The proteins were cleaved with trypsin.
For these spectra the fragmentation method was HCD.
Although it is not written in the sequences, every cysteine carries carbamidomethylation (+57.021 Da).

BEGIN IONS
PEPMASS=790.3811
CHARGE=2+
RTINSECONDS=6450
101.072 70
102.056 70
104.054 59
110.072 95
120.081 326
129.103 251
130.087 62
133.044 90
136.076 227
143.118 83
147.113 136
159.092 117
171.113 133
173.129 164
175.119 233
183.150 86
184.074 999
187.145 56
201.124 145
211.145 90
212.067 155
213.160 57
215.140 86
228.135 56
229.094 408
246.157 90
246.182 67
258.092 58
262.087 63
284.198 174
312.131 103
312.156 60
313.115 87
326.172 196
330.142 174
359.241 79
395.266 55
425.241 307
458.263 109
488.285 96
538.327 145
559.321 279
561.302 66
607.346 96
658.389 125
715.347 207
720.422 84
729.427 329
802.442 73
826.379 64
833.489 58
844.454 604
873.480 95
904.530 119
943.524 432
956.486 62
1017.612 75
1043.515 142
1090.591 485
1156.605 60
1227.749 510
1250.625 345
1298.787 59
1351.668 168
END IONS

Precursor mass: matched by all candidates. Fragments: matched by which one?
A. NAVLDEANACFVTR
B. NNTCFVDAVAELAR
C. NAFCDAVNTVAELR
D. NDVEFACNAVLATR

Answer: B
How many b and y ions match? 1 for A, 14 for B, 3 for C and 1 for D.

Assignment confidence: firm, 99%
Peaks accounted for: 102.056 = immonium E, 120.081 = immonium F, 133.044 = immonium C(cam), 143.118 = internal-AV-28, 171.113 = internal-AV, 175.119 = y1, 212.067 = b2-17, 229.094 = b2, 246.157 = y2, 262.087 = internal-TC, 312.131 = b3-18, 313.115 = b3-17, 330.142 = b3, 359.241 = y3, 488.285 = y4, 559.321 = y5, 658.389 = y6, 729.427 = y7, 844.454 = y8, 943.524 = y9, 1090.591 = y10, 1250.625 = y11, 1351.668 = y12